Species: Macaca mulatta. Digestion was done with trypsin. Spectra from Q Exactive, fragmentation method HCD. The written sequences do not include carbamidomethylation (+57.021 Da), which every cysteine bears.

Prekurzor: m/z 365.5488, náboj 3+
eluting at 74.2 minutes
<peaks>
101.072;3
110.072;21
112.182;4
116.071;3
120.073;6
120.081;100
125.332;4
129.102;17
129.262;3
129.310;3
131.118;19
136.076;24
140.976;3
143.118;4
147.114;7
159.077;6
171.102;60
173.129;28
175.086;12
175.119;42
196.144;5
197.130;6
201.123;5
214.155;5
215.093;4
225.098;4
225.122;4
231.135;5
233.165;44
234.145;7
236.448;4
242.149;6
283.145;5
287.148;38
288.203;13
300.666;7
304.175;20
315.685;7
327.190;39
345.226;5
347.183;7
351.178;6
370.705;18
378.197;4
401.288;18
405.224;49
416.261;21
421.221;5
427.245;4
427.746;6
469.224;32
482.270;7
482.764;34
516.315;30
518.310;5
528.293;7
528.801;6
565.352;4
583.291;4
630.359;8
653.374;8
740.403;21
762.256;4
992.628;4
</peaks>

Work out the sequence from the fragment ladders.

Precursor at m/z 365.5488 and 3+, hence neutral mass 1093.625 Da.

The y series goes from the C-terminus, and its starting value is water plus a proton (19.018):
y1 175.119: +156.101 = R
y2 288.203: +113.084 = L/I
y3 401.288: +113.085 = L/I
y4 516.315: +115.027 = D
y5 653.374: +137.059 = H
y6 740.403: +87.029 = S
Intact peptide (MH+) less the final y ion: 354.23 = an unread stretch

Result: <gap 354.23>SHDLLR, incomplete where a mass is shown. L is written for L/I.

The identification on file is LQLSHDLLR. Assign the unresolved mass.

LQL accounts for the 354.23 gap (calc. 354.227).
Its calculated mass is 1093.624 Da, and the precursor gives 1093.625.

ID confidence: very high
Fragment ions:
101.072 Q immonium
110.072 H immonium
175.119 y1
214.155 a2
225.122 b2-NH3
242.149 b2
288.203 y2
327.190 y5^2+
370.705 y6^2+
401.288 y3
427.245 y7^2+
482.270 y8-H2O^2+
482.764 y8-NH3^2+
516.315 y4
653.374 y5
740.403 y6